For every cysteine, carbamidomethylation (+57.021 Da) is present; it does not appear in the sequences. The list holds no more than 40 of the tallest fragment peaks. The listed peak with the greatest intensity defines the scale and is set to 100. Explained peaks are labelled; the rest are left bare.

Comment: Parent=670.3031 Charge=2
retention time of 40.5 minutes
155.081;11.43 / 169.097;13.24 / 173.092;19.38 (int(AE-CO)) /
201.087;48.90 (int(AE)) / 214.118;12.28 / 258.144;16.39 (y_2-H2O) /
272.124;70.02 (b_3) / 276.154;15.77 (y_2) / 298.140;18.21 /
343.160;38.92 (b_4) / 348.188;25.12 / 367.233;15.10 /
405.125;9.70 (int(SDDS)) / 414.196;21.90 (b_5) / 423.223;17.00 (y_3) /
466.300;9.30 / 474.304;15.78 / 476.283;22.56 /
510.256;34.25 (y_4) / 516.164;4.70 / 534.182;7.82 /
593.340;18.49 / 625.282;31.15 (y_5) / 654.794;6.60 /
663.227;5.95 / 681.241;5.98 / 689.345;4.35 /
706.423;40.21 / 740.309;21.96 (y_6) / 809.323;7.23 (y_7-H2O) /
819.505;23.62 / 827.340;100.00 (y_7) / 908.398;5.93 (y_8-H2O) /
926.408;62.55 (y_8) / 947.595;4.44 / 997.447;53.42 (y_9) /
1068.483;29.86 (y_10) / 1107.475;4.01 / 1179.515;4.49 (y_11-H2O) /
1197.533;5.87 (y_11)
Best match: AAEAAVSDDSFEK
Match probability: 0.99
Modified residues: none | Chemical formula: C56H86N14O24 | Calculated monoisotopic mass: 1338.5939 Da | Precursor mass error: -1.7 ppm | Bond coverage: 10 of 12 | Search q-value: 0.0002 | Measured neutral mass: 1338.592 Da | Residues whose order the peaks leave open: E12-K13

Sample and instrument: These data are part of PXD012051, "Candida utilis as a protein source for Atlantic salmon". The specimen is from Salmo salar. The sample: material: blood plasma. Enzymatic digestion was performed using trypsin. Which instrument? Q Exactive.